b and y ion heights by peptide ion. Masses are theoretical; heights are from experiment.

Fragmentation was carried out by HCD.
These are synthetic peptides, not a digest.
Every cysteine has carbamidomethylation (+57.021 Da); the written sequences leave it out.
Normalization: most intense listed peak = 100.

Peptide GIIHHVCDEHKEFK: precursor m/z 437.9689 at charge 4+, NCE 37
147.11,66 <y1> / 171.11,25 <b2> / 294.18,100 <y2> / 344.69,25 <y5(2+)> /
409.21,9 <y6(2+)> / 421.26,4 <b4> / 423.22,34 <y3> / 443.54,11 <y10(3+)> /
466.73,3 <y7(2+)> / 489.23,37 <y11(3+)> / 546.74,22 <y8(2+)> / 551.32,46 <y4> /
558.31,9 <b5> / 596.28,15 <y9(2+)> / 657.38,2 <b6> / 664.81,50 <y10(2+)> /
688.38,23 <y5> / 733.34,3 <y11(2+)> / 817.42,13 <y6> / 932.45,16 <y7> /
1092.48,38 <y8> / 1191.55,15 <y9>

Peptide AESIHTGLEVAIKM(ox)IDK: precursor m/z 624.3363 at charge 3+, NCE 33
147.11,57 <y1> / 201.09,70 <b2> / 262.14,22 <y2> / 288.12,39 <b3> /
325.68,4 <y5(2+)> / 375.22,7 <y3> / 382.22,15 <y6(2+)> / 405.21,4 <b8(2+)> /
417.74,22 <y7(2+)> / 467.28,24 <y8(2+)> / 469.73,9 <b9(2+)> / 519.27,6 <b10(2+)> /
522.26,30 <y4> / 531.80,7 <y9(2+)> / 538.26,28 <b5> / 616.85,7 <y11(2+)> /
639.31,12 <b6> / 650.35,42 <y5> / 667.37,28 <y12(2+)> / 696.33,22 <b7> /
735.90,45 <y13(2+)> / 763.44,39 <y6> / 809.42,33 <b8> / 834.48,43 <y7> /
835.96,30 <y15(2+)> / 933.54,15 <y8> / 938.46,100 <b9> / 1037.53,24 <b10> /
1062.59,9 <y9> / 1108.56,18 <b11> / 1232.69,7 <y11>

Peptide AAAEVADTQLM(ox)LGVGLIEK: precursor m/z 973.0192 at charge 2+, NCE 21
147.11,14 <y1> / 276.16,57 <y2> / 343.16,43 <b4> / 389.24,57 <y3> /
442.23,71 <b5> / 502.32,14 <y4> / 513.27,43 <b6> / 559.34,100 <y5> /
628.29,43 <b7> / 658.41,29 <y6> / 715.43,86 <y7> / 729.34,29 <b8> /
801.94,14 <y15(2+)> / 828.52,57 <y8> / 857.40,43 <b9> / 866.46,29 <y16(2+)> /
901.98,14 <y17(2+)> / 970.48,43 <b10> / 975.55,57 <y9> / 1088.64,57 <y10> /
1117.52,29 <b11> / 1216.70,29 <y11> / 1230.60,43 <b12> / 1287.62,14 <b13> /
1317.74,43 <y12> / 1386.69,57 <b14> / 1432.77,71 <y13> / 1503.81,100 <y14> /
1556.80,14 <b16> / 1602.88,14 <y15> / 1669.88,14 <b17>

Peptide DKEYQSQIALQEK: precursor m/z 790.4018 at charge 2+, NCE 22
147.11,28 <y1> / 244.13,52 <b2> / 276.16,46 <y2> / 373.17,55 <b3> /
404.21,63 <y3> / 517.30,43 <y4> / 536.24,45 <b4> / 588.34,71 <y5> /
664.29,49 <b5> / 701.42,33 <y6> / 717.35,20 <b12(2+)> / 732.89,96 <y12(2+)> /
751.33,18 <b6> / 829.48,26 <y7> / 879.38,24 <b7> / 916.51,100 <y8> /
992.47,55 <b8> / 1044.57,60 <y9> / 1176.59,48 <b10> / 1207.63,71 <y10> /
1304.65,26 <b11> / 1336.67,62 <y11> / 1433.69,24 <b12>

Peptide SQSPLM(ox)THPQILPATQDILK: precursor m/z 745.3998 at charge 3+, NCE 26
147.11,2 <y1> / 216.10,63 <b2> / 260.20,3 <y2> / 303.13,22 <b3> /
373.28,1 <y3> / 443.26,7 <y8(2+)> / 499.80,1 <y9(2+)> / 668.90,7 <y12(2+)> /
787.95,4 <y14(2+)> / 788.45,3 <y7> / 861.47,7 <y15(2+)> / 885.50,31 <y8> /
918.01,5 <y16(2+)> / 966.53,78 <y17(2+)> / 998.59,4 <y9> / 1010.05,100 <y18(2+)> /
1336.78,8 <y12>

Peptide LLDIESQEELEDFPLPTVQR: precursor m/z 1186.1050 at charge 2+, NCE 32
175.12,11 <y1> / 227.18,9 <b2> / 303.18,16 <y2> / 342.20,52 <b3> /
402.25,9 <y3> / 455.29,5 <b4> / 503.29,6 <y4> / 584.33,10 <b5> /
600.35,100 <y5> / 671.36,3 <b6> / 713.43,8 <y6> / 799.42,4 <b7> /
810.48,87 <y7> / 928.46,6 <b8> / 957.55,51 <y8> / 1057.50,8 <b9> /
1072.58,26 <y9> / 1170.59,2 <b10> / 1201.62,30 <y10> / 1314.71,22 <y11> /
1443.75,18 <y12> / 1572.79,16 <y13> / 1700.85,4 <y14> / 1771.86,2 <b15> /
1787.88,14 <y15> / 1916.92,6 <y16>

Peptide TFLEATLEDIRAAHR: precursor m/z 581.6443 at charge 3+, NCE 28
175.12,3 <y1> / 249.12,30 <b2> / 362.22,11 <y6(2+)> / 419.74,2 <y7(2+)> /
484.26,3 <y8(2+)> / 491.25,2 <b4> / 540.80,5 <y9(2+)> / 591.32,16 <y10(2+)> /
626.84,39 <y11(2+)> / 691.36,58 <y12(2+)> / 723.44,1 <y6> / 747.90,100 <y13(2+)> /
821.44,2 <y14(2+)>

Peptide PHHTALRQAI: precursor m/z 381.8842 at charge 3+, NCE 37
132.10,19 <y1> / 186.59,5 <b3(2+)> / 235.12,100 <b2> / 300.70,5 <y5(2+)> /
331.20,7 <y3> / 372.18,15 <b3> / 407.23,6 <b7(2+)> / 487.30,28 <y4> /
600.38,44 <y5> / 671.42,35 <y6> / 772.47,21 <y7> / 909.53,7 <y8>